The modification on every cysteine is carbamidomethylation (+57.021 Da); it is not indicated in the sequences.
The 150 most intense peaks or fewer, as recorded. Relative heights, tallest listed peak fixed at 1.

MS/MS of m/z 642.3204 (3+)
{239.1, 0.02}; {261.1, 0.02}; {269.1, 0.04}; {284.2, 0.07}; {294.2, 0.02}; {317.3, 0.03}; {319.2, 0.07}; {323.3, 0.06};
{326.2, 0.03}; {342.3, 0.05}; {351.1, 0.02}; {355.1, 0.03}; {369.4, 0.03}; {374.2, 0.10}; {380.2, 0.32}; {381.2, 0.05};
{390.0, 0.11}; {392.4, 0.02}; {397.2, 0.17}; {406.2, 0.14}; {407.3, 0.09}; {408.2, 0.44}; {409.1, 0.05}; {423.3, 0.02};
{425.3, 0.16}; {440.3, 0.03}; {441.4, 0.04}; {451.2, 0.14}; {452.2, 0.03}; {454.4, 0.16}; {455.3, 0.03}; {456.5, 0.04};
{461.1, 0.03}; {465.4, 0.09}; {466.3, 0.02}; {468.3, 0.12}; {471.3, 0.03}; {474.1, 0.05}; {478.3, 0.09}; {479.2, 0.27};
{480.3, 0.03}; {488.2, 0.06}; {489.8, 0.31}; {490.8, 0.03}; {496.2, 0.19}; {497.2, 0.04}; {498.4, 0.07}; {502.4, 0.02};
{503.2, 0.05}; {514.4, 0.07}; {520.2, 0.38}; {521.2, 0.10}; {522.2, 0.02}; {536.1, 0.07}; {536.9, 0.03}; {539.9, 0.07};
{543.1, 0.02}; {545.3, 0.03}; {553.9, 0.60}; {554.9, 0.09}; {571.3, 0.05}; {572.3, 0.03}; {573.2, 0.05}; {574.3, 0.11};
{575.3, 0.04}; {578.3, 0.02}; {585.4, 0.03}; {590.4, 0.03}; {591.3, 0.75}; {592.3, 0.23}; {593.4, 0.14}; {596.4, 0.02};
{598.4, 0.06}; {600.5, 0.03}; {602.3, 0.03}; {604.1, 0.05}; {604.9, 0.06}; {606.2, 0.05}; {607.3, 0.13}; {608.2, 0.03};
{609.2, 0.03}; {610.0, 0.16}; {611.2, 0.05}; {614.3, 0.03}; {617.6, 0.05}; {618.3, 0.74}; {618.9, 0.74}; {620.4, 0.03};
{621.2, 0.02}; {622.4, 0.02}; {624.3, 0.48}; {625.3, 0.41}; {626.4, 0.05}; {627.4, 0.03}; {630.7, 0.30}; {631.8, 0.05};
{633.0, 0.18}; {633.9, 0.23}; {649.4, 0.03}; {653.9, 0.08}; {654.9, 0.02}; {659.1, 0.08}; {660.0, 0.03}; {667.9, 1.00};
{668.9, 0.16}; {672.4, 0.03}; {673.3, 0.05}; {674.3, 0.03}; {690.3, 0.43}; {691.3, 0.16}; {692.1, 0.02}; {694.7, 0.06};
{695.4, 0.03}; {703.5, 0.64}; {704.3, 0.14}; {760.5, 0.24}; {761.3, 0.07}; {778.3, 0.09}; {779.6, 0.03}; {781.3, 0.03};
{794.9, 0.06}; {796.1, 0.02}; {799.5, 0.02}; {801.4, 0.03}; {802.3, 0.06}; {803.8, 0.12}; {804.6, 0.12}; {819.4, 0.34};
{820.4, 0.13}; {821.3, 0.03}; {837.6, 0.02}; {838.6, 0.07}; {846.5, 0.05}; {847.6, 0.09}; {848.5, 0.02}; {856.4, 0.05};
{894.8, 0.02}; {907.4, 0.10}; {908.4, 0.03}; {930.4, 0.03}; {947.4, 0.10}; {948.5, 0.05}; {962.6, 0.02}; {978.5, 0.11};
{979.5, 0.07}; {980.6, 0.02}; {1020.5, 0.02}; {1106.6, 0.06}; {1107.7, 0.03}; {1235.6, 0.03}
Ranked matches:
- HRLELEEAQEVANSSGR, 99%
Mods: none; Theoretical neutral mass: 1923.9399 Da; Precursor mass error: -0.3 ppm; Protein's organism: Chlamydomonas reinhardtii; Residues whose order the peaks leave open: H1-R2, L3-L5, G16-R17
Peak identities: 319.2 (y3), 406.2 (y4), 520.2 (y5), 591.3 (y6), 690.3 (y7), 819.4 (y8), 947.4 (y9), 294.2 (b2), 649.4 (b5), 778.3 (b6), 390.0 (b6^2), 907.4 (b7), 454.4 (b7^2), 978.5 (b8), 489.8 (b8^2), 1106.6 (b9), 553.9 (b9^2), 1235.6 (b10), 618.3 (b10^2), 667.9 (b11^2), 703.5 (b12^2), 803.8 (b14^2), 847.6 (b15^2), 465.4 (y9-H2O^2), 659.1 (b11-H2O^2), 574.3 (y11^2 or y6-NH3), 521.2 (y5 isotope), 592.3 (y6 isotope), 691.3 (y7 isotope), 820.4 (y8 isotope), 908.4 (b7 isotope), 948.5 (y9 isotope), 979.5 (b8 isotope), 1107.7 (b9 isotope)

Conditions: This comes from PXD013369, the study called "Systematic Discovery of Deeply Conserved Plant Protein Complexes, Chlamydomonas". The sample material stems from Chlamydomonas reinhardtii. Experimental condition: run type: fraction series; material: whole cells; fraction: 50. The proteins had been digested by trypsin. These are CID spectra. Fragment tolerance: 0.5 m/z.